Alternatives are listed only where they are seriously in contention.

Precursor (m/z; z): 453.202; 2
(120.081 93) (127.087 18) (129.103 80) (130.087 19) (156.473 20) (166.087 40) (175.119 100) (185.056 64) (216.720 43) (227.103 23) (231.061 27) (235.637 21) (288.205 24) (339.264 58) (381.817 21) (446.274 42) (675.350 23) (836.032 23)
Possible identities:
1. DDNDSALR | 99%
Molecular formula: C34H56N12O17
Matched intensity: 29%
Source protein: PLC-like phosphodiesterase (ALT_8585, A0AAN4PRV1)
Residues: 89-96
Termini: one end was not made by the enzyme
Order taken from the database: N3-D4, S5-A6
Peak labels: y1+ (175.119), b2+ (231.061), y2+ (288.205), y4+ (446.274), y6+ (675.350)

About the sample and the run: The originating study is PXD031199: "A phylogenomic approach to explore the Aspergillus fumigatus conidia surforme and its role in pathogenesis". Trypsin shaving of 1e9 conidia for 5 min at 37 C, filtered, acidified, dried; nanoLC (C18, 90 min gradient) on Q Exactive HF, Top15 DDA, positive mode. Experimental condition: material: conidial surface peptides (trypsin shaving); medium: potato dextrose agar. Enzyme used for proteolysis: trypsin. Acquisition instrument: Q Exactive HF.